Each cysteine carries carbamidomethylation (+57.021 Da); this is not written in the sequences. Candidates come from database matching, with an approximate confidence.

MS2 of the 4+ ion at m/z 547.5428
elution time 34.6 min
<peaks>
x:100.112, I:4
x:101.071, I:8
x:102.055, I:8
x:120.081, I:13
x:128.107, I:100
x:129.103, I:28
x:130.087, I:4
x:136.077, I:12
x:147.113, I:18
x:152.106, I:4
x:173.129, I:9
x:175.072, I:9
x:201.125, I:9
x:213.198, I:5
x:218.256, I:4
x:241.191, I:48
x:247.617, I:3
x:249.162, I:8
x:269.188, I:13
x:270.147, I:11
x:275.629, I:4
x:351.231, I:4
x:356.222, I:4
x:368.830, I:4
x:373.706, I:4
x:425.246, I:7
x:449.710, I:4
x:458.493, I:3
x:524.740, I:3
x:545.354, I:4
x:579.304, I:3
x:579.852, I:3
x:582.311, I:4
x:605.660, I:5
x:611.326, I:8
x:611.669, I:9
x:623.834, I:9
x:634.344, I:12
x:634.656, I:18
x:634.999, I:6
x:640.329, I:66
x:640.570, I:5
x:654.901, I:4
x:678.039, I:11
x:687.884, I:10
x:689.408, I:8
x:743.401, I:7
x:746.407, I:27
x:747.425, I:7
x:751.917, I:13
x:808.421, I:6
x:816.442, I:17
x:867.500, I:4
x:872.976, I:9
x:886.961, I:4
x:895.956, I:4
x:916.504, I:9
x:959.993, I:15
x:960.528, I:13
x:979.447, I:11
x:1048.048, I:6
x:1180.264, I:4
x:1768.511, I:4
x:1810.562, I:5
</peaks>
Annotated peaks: 128.107 -> a1, 640.329 -> y17^3+, 241.191 -> a2, 129.103 -> y1-H2O, 746.407 -> y7, 147.113 -> y1, 959.993 -> y17^2+, 269.188 -> b2, 201.125 -> internal IS, 175.072 -> internal SS, 173.129 -> internal IS-CO, 611.326 -> y16^3+, 101.071 -> immonium Q, 102.055 -> immonium E, 425.246 -> b4-H2O, 130.087 -> y1-NH3, 373.706 -> y7^2+, 582.311 -> y15^3+, 356.222 -> b3
Candidate sequences:
  [Acetyl]-IISSIEQKEENKGGEDKLK | 90%
Modified residues: acetylation on the N-terminus | Calculated monoisotopic mass: 2186.1430 Da | Explained intensity: 55% | Cleavages seen: 5 of 18 | Protein's organism: Homo sapiens

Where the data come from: The sample was taken from Homo sapiens. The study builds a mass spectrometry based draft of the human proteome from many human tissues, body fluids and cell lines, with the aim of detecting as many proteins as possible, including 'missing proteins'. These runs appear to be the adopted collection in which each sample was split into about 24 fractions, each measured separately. Digestion: trypsin. Peptides were fragmented with HCD.